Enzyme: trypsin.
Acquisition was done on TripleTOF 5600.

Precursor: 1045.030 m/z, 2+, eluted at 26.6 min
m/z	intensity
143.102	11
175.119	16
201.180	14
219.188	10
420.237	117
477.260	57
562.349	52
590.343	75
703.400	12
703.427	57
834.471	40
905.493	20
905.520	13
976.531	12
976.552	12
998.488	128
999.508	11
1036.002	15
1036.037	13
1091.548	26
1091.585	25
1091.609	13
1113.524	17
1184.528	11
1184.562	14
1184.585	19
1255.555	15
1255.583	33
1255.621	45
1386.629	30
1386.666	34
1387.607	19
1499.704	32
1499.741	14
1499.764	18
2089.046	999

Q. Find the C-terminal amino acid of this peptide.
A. The residue is arginine (R).

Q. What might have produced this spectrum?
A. [iTRAQ8plex]-DGILMAADTGGSYGSTLR
Est. probability: 99%
Competing matches: none

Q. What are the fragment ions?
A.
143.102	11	unknown
175.119	16	y1
201.180	14	unknown
219.188	10	unknown
420.237	117	b1
477.260	57	b2
562.349	52	a3
590.343	75	b3
703.400	12	unknown
703.427	57	b4
834.471	40	b5
905.493	20	unknown
905.520	13	b6
976.531	12	unknown
976.552	12	b7
998.488	128	y10
999.508	11	unknown
1036.002	15	unknown
1036.037	13	precursor-H2O++
1091.548	26	unknown
1091.585	25	b8
1091.609	13	unknown
1113.524	17	y11
1184.528	11	unknown
1184.562	14	y12
1184.585	19	unknown
1255.555	15	unknown
1255.583	33	y13
1255.621	45	unknown
1386.629	30	y14
1386.666	34	unknown
1387.607	19	unknown
1499.704	32	y15
1499.741	14	unknown
1499.764	18	unknown
2089.046	999	precursor

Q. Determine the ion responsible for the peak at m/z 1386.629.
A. Assignment for m/z 1386.629: y14, i.e. the last 14 residues (MAADTGGSYGSTLR), charge 1+.